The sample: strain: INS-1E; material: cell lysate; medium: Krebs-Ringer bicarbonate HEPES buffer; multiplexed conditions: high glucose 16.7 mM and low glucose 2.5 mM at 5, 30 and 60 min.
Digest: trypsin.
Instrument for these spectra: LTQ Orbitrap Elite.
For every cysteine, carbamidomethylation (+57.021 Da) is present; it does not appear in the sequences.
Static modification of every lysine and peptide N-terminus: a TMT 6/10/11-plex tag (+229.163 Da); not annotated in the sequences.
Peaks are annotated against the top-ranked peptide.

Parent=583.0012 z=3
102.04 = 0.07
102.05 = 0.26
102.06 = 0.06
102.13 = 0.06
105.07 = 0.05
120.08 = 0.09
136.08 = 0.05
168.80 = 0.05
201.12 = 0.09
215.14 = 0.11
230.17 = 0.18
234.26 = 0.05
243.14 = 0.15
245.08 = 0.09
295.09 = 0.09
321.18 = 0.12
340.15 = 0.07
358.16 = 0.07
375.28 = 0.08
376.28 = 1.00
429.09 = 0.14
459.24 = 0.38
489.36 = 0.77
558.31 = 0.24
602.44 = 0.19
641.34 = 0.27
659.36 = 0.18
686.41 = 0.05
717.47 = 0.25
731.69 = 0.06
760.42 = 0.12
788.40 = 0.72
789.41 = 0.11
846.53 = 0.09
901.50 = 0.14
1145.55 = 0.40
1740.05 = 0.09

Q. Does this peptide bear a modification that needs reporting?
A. No.

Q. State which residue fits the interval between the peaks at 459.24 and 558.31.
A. A residue mass of 99.07, that of valine (V), matches the observed gap of 99.07.

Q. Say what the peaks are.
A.
| m/z | ion |
|---|---|
| 376.28 | y1 |
| 489.36 | y2 |
| 602.44 | y3 |
| 717.47 | y4 |
| 459.24 | b2 |
| 558.31 | b3 |
| 788.40 | b5 |
| 1145.55 | b8 |
| 641.34 | b4-H2O |
| 201.12 | internal VT |
| 215.14 | internal EL-CO |
| 243.14 | internal EL |
| 245.08 | internal ED |
| 340.15 | internal LED-H2O |
| 358.16 | internal LED |
| 102.05 | Imm-E |
| 230.17 | cleaved tag |

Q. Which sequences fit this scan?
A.
1. NDVTELEDLIK (99%)

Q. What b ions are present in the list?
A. b2, b3, b5 and b8.